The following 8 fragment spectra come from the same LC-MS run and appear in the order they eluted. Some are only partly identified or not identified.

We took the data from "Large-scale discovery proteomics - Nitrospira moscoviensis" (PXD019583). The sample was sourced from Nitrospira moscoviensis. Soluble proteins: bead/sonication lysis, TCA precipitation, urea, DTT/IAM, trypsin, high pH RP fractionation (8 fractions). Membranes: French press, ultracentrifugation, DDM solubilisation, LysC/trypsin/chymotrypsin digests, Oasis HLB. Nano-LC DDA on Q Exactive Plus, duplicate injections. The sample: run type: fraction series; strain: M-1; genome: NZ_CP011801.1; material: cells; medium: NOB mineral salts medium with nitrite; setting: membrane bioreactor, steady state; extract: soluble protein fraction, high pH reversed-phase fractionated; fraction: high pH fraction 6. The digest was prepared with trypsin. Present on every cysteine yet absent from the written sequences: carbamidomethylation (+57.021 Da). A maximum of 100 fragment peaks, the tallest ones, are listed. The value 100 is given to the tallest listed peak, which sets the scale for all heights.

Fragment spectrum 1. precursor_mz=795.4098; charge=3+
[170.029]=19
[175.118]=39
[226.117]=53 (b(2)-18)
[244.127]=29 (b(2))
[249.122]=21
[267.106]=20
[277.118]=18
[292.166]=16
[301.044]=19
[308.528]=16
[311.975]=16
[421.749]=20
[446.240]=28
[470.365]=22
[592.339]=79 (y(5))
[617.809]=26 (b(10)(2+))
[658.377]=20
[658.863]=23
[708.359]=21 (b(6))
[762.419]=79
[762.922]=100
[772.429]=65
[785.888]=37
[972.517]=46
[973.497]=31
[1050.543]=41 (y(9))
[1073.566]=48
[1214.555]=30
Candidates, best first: {"DKIHDVFLEHVMQQAPGYKK selected as M+1": 0.90}
Theoretical neutral mass: 2382.2154 Da
Intensity explained: 25%

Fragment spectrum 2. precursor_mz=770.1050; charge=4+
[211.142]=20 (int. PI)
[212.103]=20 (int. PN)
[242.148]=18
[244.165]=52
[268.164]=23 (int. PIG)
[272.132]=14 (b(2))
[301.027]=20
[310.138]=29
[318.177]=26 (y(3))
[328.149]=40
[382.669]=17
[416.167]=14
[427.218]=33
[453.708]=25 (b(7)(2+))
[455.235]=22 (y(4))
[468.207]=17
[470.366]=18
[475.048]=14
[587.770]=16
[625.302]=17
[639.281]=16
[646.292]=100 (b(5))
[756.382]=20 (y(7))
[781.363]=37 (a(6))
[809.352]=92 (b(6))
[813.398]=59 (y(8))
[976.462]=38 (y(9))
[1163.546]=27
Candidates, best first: {"DRYPNYPIGYTEQGTASWYGPGFHGNK selected as M+2": 0.90}
Theoretical neutral mass: 3074.3947 Da
Intensity explained: 59%

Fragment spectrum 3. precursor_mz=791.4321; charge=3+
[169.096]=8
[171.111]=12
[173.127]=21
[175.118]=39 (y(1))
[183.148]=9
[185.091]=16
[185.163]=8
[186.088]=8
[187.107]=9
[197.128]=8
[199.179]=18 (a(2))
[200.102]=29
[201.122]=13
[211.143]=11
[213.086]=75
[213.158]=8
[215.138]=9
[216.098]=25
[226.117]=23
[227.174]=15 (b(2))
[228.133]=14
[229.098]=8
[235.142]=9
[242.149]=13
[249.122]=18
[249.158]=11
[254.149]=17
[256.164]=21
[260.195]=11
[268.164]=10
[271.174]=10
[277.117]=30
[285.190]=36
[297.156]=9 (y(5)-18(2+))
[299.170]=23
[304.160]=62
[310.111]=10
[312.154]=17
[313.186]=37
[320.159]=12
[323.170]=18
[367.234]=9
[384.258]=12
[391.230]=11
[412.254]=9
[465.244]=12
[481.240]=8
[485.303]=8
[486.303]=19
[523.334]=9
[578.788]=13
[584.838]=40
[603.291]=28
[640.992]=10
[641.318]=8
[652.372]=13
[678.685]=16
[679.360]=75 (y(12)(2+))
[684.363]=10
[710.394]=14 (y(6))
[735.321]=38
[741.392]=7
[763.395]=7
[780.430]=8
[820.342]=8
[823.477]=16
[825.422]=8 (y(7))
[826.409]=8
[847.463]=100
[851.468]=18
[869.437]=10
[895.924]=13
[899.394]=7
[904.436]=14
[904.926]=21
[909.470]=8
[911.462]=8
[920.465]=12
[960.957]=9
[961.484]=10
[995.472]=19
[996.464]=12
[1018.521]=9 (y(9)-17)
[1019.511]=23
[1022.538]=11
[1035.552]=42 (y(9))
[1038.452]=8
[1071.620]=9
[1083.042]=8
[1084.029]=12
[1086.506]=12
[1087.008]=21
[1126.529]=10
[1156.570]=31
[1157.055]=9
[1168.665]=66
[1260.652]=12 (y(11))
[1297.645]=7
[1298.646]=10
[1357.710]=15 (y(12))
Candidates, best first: {"LLSQSTLLSAPPQPLDVELHGR selected as M+1": 0.65, "LLSQ[Deamidated]STLLSAPPQPLDVELHGR": 0.05}

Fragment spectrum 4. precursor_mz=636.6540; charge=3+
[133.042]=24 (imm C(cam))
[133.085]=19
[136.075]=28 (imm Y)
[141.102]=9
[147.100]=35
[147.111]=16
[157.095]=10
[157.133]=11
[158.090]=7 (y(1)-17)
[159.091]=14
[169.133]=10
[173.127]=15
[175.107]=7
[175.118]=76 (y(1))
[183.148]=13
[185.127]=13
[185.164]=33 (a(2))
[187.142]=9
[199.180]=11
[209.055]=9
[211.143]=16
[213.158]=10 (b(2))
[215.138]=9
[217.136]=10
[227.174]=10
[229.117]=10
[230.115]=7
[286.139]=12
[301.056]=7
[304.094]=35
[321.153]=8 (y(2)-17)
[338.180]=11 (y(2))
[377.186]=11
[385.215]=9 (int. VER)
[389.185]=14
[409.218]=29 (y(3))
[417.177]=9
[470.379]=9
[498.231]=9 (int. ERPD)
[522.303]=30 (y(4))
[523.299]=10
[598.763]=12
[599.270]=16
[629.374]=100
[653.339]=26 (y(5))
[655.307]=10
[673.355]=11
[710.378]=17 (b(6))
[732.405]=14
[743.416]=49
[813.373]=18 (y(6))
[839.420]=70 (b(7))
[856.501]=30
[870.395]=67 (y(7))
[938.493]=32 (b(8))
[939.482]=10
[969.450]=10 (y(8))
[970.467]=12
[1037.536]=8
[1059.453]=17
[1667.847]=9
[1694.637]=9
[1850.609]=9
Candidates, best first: {"LVERPDEVVGCMLAYR selected as M+1": 0.99}
Theoretical neutral mass: 1905.9441 Da
Intensity explained: 43%

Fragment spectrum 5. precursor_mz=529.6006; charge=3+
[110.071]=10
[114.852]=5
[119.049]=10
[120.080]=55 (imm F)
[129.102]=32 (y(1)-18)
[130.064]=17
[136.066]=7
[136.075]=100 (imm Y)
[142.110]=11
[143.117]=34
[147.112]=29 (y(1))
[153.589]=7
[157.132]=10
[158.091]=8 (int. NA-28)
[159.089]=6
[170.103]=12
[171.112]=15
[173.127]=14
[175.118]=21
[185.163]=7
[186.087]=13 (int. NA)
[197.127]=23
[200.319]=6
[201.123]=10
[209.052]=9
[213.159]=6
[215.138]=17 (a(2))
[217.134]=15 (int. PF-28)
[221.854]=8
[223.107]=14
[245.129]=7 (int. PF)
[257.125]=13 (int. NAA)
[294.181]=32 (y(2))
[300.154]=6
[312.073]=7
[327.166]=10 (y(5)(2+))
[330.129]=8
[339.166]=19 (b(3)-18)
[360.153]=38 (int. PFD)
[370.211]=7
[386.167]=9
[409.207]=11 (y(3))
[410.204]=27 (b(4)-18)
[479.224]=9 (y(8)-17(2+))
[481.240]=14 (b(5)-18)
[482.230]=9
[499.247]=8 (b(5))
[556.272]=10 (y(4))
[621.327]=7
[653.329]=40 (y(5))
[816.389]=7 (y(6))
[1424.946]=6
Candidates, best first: {"EINAALASYPFDFK selected as M+1": 0.99}
Theoretical neutral mass: 1584.7824 Da
Intensity explained: 62%

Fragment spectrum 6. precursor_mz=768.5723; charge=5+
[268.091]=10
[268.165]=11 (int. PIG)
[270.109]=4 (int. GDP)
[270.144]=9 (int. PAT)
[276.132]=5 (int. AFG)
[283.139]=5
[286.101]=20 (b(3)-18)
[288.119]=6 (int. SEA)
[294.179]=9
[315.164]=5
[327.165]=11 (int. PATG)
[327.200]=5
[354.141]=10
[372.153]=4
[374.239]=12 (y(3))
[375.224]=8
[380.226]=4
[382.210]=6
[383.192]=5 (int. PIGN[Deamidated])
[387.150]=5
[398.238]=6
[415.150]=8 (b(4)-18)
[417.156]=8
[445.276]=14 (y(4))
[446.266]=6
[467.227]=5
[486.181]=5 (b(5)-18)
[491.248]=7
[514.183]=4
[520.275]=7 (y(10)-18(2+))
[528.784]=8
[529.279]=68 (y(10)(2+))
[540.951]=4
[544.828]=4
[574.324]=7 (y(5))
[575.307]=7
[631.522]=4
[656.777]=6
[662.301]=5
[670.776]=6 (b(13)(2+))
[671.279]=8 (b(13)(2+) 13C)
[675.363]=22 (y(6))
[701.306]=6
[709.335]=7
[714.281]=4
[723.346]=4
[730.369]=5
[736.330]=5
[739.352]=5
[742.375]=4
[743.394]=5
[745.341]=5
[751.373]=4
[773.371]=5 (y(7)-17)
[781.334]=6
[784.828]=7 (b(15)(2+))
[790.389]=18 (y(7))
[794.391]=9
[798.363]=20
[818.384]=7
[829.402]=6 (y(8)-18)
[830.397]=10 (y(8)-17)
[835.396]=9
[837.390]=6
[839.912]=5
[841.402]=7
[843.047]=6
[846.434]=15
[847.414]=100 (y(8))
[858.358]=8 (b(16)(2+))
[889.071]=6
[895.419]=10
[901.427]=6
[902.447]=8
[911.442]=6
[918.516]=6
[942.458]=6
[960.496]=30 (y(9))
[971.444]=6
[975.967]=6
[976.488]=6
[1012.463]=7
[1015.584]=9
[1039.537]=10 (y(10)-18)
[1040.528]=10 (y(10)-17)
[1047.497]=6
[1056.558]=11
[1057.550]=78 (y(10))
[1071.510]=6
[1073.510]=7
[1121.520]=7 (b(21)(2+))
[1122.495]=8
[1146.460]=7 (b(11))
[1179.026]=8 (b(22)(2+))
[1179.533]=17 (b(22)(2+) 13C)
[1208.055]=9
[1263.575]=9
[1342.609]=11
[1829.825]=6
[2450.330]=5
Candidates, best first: {"DTSEAETGHAFGHLDFLKEVGDPATGVPIGN[Deamidated]TEANLK": 0.90}
Theoretical neutral mass: 3837.8333 Da
Mass error: -2.1 ppm
Intensity explained: 55%

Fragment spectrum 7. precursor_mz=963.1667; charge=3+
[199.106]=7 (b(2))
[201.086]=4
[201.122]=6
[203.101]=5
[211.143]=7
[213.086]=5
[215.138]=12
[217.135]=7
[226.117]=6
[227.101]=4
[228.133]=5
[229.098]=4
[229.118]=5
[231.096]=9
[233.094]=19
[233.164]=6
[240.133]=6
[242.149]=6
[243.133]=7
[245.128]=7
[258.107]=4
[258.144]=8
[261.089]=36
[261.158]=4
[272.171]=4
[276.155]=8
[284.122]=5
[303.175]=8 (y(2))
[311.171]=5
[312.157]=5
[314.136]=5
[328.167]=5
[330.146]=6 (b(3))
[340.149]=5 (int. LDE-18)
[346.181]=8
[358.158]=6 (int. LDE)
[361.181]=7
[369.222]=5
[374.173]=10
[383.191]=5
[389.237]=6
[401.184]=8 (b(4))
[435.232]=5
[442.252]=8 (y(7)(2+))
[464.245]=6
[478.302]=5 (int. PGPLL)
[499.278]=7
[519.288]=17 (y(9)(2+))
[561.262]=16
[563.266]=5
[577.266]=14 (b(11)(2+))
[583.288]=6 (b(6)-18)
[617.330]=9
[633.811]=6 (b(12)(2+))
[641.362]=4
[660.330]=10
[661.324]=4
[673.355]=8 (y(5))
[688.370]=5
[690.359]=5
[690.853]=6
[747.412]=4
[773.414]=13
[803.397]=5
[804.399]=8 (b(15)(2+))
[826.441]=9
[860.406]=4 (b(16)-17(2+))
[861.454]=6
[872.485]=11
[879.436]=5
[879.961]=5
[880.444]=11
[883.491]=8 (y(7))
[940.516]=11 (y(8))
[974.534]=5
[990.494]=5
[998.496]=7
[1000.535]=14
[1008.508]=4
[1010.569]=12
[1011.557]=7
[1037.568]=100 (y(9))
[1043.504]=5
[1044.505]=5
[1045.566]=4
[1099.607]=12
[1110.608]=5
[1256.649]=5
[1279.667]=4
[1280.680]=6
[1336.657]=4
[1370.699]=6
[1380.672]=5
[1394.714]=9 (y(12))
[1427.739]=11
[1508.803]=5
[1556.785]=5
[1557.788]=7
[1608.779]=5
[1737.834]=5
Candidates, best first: {"TPMASIQEGTHLLLDEIPGPLLQEQR selected as M+1": 0.80, "TPMASIQ[Deamidated]EGTHLLLDEIPGPLLQEQR": 0.15}
Probably mixed in: M[Oxidation]KVELPFLAEGVEGGDVVQVLVAEGER (3+), giving y(3) 361.181, y(5) 561.262, b(5) 617.330, y(6) 660.330, y(7) 773.414, b(7) 861.454, y(8) 872.485, b(8) 974.534, y(9) 1000.535, b(9) 1045.566, y(10) 1099.607, y(14) 1427.739, y(15) 1556.785

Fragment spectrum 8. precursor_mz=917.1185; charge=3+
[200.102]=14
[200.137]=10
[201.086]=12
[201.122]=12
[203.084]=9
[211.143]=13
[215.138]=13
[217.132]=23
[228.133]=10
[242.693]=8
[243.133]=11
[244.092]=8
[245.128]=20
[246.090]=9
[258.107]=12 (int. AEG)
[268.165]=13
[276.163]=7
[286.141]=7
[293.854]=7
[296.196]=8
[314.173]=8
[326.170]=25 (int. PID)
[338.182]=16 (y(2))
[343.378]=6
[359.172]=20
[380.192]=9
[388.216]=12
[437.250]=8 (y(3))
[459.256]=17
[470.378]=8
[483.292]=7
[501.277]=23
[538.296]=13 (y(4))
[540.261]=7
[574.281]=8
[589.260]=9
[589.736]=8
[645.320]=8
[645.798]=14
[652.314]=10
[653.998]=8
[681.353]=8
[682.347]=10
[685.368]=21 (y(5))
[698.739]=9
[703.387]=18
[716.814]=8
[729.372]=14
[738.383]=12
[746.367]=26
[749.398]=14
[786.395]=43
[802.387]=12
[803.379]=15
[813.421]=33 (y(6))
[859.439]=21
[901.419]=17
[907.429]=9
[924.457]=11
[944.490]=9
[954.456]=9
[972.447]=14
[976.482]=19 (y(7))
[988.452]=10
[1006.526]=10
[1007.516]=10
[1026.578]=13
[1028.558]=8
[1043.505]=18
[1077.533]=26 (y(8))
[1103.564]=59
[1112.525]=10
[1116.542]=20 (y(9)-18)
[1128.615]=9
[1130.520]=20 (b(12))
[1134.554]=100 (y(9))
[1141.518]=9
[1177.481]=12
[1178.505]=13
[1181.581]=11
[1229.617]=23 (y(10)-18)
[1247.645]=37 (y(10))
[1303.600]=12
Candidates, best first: {"GSSPIDVGQAM[Oxidation]AEGAILGTYQFTVYR selected as M+2": 0.90}
Theoretical neutral mass: 2746.3272 Da
Intensity explained: 30%